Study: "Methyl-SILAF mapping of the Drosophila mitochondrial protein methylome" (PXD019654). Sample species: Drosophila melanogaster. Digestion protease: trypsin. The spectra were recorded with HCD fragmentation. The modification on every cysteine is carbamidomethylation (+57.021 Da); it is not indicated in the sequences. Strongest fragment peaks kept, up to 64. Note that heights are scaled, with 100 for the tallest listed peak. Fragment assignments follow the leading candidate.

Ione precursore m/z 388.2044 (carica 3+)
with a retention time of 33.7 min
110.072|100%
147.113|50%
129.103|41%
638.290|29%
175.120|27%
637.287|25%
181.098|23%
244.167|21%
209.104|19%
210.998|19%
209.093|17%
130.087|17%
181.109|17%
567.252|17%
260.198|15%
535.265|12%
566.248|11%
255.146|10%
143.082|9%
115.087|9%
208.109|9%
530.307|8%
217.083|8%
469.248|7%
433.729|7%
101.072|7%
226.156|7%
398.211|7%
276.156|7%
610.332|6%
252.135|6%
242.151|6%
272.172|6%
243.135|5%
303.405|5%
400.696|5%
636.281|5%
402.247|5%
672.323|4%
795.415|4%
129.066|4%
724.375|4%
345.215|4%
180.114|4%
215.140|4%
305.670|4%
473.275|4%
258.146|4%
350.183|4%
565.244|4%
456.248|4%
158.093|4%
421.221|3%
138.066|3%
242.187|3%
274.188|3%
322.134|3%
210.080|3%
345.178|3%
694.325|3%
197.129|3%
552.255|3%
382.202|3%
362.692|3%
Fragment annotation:
- 147.113: y1
- 244.167: y2
- 345.215: y3
- 473.275: y4
- 610.332: y5
- 305.670: y5 2+
- 724.375: y6
- 362.692: y6 2+
- 795.415: y7
- 398.211: y7 2+
- 433.729: y8 2+
- 469.248: y9 2+
- 129.103: y1-H2O
- 130.087: y1-NH3
- 226.156: y2-H2O
- 456.248: y4-NH3
- 208.109: b2-H2O
- 209.093: b2-NH3
- 350.183: b4-H2O
- 421.221: b5-H2O
- 535.265: b6-H2O
- 672.323: b7-H2O
- 400.696: b8-H2O 2+
- 101.072: a1
- 382.202: p-H2O 3+
- 115.087: int(AA-CO)
- 143.082: int(AA)
- 110.072: immonium H
Candidate: QPAAANHQTPK - 99%
Modifications: none
Molecular formula: C49H79N17O16
Calculated monoisotopic mass: 1161.5891 Da
Precursor mass error: +2.0 ppm
Intensity explained: 53%